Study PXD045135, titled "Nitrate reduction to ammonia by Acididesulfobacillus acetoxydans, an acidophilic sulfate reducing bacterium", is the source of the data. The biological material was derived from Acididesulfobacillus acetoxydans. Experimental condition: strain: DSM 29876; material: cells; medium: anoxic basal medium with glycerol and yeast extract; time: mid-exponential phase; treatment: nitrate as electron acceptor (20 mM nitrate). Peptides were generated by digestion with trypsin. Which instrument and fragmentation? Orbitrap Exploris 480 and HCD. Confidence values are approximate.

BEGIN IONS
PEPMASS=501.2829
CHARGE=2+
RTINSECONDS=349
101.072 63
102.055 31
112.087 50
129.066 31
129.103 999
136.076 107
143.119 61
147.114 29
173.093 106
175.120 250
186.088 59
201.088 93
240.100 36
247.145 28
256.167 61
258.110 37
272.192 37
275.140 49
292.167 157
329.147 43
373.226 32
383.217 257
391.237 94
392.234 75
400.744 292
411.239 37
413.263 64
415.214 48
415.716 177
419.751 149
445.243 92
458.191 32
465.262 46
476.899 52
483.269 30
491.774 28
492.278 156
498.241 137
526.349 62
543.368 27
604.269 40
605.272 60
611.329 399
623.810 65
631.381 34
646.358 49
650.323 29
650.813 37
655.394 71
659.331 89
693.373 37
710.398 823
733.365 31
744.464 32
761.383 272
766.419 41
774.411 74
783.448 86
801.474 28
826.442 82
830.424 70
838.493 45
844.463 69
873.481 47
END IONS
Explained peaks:
* 175.120 = y1
* 383.217 = y3
* 498.241 = y4
* 611.329 = y5
* 710.398 = y6
* 838.493 = y7
* 419.751 = y7 2+
* 292.167 = b2
* 391.237 = b3
* 693.373 = y6-NH3
* 411.239 = y7-NH3 2+
* 275.140 = b2-NH3
* 373.226 = b3-H2O
* 492.278 = precursor-H2O 2+
* 112.087 = imm. R-NH3
* 136.076 = imm. Y
Peptide call: YKVIDHAR, near certain
Modified residues: none
Backbone bonds with an ion: 6 of 7
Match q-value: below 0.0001
Stretches of unproven order: H6-A7